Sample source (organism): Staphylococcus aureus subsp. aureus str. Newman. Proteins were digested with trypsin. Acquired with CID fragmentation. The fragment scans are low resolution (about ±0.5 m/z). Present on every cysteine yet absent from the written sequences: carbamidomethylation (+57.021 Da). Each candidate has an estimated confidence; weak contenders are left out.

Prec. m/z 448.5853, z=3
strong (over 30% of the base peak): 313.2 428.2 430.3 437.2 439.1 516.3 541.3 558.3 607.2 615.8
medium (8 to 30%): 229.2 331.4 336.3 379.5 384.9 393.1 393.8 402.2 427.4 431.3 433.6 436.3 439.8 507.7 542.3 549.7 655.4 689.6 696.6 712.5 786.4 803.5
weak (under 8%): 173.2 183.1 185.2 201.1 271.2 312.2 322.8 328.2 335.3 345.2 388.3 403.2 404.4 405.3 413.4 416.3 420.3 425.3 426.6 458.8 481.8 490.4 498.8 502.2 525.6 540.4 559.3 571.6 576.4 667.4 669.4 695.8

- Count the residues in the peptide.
  It has 11 residues.

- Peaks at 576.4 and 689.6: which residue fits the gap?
  Delta = 113.2; match: leucine or isoleucine (L/I) (residue mass 113.1).

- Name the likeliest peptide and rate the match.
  {"LDK(+8.01)PNLNIDQR(+10.01)": "confident"}

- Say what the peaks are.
  y1 at 185.2; a2 at 201.1; b2 at 229.2; y4++ at 271.2; y2 at 313.2; y5++ at 328.2; b6-H2O++ at 336.3; b6++ at 345.2; y6++ at 384.9; b7++ at 402.2; y3 at 428.2; b8++ at 458.8; y8++ at 490.4; b9++ at 516.3; y4 at 541.3; y4 iso1 at 542.3; y9++ at 558.3; b5 at 576.4; y10++ at 615.8; y5 at 655.4; b6 at 689.6; b7 at 803.5

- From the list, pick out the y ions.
  y1, y2, y3, y4, y5, y6, y8, y9 and y10.

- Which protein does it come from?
  HTH-type transcriptional regulator TcaR (tcaR, A6QJJ8), residues 83 to 93.